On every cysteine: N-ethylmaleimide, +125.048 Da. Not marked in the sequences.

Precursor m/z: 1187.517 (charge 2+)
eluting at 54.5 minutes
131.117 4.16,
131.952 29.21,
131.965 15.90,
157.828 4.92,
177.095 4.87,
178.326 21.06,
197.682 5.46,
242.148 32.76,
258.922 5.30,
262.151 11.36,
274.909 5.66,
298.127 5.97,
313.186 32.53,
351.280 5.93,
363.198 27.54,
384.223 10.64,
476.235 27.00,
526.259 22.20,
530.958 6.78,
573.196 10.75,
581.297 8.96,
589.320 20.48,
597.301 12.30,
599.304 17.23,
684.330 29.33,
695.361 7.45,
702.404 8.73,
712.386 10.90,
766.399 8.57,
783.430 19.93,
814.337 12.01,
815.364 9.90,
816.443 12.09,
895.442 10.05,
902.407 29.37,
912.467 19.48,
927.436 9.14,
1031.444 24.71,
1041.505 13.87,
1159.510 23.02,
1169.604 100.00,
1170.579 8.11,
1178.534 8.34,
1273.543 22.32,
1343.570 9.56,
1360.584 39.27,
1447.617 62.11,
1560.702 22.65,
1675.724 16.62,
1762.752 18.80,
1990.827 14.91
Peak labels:
y2	262.151
y3	363.198
y4	526.259
y5	597.301
y6	684.330
y7	815.364
y8	902.407
y9	1031.444
y10	1159.510
y11	1273.543
y12	1360.584
y13	1447.617
y14	1560.702
y15	1675.724
y16	1762.752
y17	1990.827
b2	242.148
b3	313.186
b4	384.223
b7	814.337
b8	927.436
b12	1343.570
parent-H2O^2	1178.534
Peptide call: LQAACSDLSSNQESMSAYTSR [99%]
Calculated mass: 2373.0213 Da | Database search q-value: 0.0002 | Precursor neutral mass: 2373.019 Da

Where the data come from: Species listed for the study: Yarrowia lipolytica and Rhodotorula toruloides. Protein digestion was performed with trypsin. Fragmentation method: HCD.